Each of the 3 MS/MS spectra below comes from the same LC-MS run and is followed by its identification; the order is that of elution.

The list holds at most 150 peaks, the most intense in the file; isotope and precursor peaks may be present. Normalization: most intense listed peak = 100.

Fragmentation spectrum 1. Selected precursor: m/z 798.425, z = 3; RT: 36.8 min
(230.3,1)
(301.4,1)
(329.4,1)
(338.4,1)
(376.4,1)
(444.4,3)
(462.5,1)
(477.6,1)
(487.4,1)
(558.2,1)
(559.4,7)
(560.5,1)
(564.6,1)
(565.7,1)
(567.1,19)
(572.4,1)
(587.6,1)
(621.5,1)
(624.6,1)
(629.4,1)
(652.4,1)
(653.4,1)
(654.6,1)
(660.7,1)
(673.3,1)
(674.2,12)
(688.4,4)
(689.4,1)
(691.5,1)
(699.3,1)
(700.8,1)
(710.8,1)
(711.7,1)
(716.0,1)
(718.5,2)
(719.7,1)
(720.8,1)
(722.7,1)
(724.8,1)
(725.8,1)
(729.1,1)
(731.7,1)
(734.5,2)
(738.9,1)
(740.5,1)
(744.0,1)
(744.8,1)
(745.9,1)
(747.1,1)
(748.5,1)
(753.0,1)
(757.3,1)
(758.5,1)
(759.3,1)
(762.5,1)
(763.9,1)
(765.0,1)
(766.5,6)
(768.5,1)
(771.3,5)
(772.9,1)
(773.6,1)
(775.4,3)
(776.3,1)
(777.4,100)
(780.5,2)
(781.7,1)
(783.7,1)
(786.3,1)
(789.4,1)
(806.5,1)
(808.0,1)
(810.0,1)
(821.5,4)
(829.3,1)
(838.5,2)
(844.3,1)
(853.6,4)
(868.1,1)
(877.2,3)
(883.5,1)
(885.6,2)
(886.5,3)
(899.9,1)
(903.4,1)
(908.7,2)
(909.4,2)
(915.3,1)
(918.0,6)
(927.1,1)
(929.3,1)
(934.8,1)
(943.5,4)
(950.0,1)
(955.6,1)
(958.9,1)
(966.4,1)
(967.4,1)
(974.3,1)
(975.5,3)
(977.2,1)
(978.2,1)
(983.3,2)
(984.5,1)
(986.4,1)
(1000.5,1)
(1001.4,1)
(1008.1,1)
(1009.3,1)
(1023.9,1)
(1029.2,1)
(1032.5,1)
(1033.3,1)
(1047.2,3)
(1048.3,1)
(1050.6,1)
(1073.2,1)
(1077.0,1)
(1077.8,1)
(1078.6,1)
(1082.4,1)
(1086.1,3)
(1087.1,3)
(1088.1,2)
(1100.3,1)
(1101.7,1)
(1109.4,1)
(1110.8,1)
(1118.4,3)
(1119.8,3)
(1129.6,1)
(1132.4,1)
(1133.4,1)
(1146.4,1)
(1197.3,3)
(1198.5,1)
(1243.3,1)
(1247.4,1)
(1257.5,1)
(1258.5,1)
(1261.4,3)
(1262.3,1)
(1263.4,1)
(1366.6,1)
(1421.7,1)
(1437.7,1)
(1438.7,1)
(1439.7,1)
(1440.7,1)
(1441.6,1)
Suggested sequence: (tmt)-VDDEPM(ox)DVDK(tmt)GPGSTK(tmt), 99%
Annotated peaks: y5 = 718.5; y6 = 775.4; y7 2+ = 567.1; y9 2+ = 674.2; y12 2+ = 853.6; y13 2+ = 918.0; y14 2+ = 975.5; b2 = 444.4; b3 = 559.4; b4 = 688.4; b3 13C = 560.5; b4 13C = 689.4; y6 13C = 776.3

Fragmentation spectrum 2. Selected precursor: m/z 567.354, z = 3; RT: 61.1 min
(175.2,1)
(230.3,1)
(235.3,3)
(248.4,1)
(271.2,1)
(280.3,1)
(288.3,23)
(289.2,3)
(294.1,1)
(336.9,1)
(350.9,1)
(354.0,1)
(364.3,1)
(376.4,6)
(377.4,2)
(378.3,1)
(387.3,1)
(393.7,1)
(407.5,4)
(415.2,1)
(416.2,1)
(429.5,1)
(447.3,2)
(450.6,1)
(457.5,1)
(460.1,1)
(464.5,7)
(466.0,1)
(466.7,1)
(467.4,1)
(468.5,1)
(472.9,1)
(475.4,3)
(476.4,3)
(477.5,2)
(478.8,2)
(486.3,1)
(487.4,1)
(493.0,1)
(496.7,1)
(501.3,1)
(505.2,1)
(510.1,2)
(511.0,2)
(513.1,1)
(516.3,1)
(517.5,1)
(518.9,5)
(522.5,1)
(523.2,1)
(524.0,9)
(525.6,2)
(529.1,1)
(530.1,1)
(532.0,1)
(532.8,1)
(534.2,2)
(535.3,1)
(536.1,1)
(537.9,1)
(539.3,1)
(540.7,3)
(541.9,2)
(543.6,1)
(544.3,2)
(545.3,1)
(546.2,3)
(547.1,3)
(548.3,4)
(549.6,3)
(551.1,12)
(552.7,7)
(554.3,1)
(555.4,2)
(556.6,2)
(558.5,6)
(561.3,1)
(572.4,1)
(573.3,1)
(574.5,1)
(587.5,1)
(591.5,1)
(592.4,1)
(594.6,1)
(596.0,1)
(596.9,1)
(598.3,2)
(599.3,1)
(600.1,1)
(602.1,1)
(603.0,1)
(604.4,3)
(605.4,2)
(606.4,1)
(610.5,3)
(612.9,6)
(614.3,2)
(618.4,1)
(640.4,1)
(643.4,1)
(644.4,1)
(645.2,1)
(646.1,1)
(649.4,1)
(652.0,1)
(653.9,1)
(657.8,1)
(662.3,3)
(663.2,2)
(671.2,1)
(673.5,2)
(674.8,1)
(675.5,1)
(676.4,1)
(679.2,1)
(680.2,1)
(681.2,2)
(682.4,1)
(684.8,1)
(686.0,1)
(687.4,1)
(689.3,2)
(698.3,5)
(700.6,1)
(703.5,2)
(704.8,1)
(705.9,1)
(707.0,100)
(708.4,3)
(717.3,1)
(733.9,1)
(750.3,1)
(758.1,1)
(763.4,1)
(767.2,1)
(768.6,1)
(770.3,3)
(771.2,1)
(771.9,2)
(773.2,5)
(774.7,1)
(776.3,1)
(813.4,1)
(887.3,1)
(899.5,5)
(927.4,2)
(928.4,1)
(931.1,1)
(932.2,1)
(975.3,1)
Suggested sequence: (tmt)-K(tmt)LLNPTTADLR, 99%
Annotated peaks: b3 2+ = 407.5; b4 2+ = 464.5; b9 2+ = 707.0; y2 or y5 2+ = 288.3

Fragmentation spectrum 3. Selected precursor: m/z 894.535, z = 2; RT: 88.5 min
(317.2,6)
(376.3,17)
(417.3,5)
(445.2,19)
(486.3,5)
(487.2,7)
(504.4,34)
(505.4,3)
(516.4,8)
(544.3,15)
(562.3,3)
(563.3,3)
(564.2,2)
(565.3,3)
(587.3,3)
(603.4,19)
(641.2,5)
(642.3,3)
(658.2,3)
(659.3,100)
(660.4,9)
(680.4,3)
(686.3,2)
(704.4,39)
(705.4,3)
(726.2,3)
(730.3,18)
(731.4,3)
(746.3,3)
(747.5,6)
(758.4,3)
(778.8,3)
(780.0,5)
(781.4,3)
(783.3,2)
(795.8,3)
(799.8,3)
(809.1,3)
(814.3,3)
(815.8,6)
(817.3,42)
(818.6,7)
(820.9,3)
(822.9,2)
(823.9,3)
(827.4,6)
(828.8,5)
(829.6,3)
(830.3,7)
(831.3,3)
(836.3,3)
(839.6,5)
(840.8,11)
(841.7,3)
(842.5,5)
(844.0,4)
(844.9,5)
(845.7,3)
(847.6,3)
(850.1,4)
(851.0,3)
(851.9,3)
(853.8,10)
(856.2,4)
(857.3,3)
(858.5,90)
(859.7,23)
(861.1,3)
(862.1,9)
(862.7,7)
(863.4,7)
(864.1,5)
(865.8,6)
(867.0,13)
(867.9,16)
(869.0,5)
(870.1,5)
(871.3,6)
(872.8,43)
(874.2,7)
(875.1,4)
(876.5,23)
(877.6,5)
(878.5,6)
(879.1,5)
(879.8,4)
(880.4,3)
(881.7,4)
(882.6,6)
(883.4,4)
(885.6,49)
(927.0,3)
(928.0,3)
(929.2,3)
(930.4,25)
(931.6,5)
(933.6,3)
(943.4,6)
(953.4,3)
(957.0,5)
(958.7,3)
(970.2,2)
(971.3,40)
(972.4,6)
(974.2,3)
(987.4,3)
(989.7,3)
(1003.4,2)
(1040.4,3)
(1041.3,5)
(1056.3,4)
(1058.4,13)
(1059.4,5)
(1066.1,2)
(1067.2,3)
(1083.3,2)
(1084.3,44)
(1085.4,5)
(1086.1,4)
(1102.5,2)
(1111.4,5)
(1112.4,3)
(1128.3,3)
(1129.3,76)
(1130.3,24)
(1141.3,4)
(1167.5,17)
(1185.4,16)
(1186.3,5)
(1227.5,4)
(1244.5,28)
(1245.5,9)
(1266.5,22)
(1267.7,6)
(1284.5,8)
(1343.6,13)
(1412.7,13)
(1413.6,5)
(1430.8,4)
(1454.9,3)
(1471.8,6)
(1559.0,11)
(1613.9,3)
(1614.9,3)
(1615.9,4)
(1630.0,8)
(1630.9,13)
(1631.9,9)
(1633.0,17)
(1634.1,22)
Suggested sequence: (tmt)-SQVDAQLLTVQK(tmt), 99%
Annotated peaks: y1 = 376.3; y2 = 504.4; y3 = 603.4; y4 = 704.4; y5 = 817.3; y6 = 930.4; y7 = 1058.4; y8 = 1129.3; y9 = 1244.5; y10 = 1343.6; y11 = 1471.8; b1 = 317.2; b2 = 445.2; b3 = 544.3; b4 = 659.3; b5 = 730.3; b6 = 858.5; b7 = 971.3; b8 = 1084.3; b9 = 1185.4; b11 = 1412.7; y2-NH3 = 487.2; b4-H2O = 641.2; b7-H2O = 953.4; b9-H2O = 1167.5; b10-H2O = 1266.5; a2 = 417.3; a3 = 516.4; precursor-H2O 2+ = 885.6; y2 13C = 505.4; b4 13C = 660.4; y4 13C = 705.4; b5 13C = 731.4; b6 13C = 859.7; b7 13C = 972.4; y7 13C = 1059.4; b8 13C = 1085.4; y8 13C = 1130.3; b9 13C = 1186.3; y9 13C = 1245.5; b11 13C = 1413.6

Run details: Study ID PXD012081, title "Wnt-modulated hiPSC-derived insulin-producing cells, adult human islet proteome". Material from Homo sapiens was analysed. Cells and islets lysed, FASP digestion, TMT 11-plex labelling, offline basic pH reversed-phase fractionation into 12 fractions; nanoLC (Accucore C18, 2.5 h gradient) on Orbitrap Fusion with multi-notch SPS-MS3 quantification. Conditions of this sample: run type: fraction series; material: hiPSC-derived pancreatic endocrine cells and adult pancreatic islets (mixed in TMT pool); extract: basic pH reversed-phase peptide fraction. Digestion protease: trypsin. The fragmentation method was CID, and the measurements were made on Orbitrap Fusion. Expect fragment mass errors of up to 0.5 m/z.